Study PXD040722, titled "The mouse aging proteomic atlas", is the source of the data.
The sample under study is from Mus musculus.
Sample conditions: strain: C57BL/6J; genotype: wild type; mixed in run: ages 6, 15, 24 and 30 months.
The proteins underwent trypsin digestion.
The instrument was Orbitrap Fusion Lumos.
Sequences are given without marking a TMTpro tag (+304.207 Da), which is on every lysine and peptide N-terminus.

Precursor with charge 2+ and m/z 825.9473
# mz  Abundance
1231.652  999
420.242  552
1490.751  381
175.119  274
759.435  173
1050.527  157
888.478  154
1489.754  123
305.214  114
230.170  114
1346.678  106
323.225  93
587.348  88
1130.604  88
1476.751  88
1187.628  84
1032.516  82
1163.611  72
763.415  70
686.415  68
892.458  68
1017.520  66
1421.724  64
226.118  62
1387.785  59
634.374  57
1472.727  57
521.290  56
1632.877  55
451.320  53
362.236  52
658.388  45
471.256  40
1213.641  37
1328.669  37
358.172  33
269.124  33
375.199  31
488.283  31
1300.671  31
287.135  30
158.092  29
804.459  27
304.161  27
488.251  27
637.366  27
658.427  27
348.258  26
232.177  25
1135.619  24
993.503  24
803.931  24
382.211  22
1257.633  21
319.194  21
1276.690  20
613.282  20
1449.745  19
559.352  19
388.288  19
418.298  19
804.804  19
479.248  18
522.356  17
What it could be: {"N[Deamidated]TIEETGILAER": "99%"}
Modified residues: deamidation on N1; Error: +0.2 ppm; Share of listed intensity explained: 62%; Bonds covered: 11 of 11; Organism: Mus musculus; Order taken from the database: none
Fragment matches: 158.092: y1-NH3; 175.119: y1; 287.135: y2-NH3; 304.161: y2; 305.214: tag ion; 358.172: y3-NH3; 375.199: y3; 420.242: b1; 471.256: y4-NH3; 488.283: y4; 521.290: b2; 634.374: b3; 658.388: y6; 759.435: y7; 763.415: b4; 888.478: y8; 892.458: b5; 993.503: b6; 1017.520: y9; 1032.516: b7-H2O; 1050.527: b7; 1130.604: y10; 1135.619: a8; 1163.611: b8; 1213.641: y11-H2O; 1231.652: y11; 1276.690: b9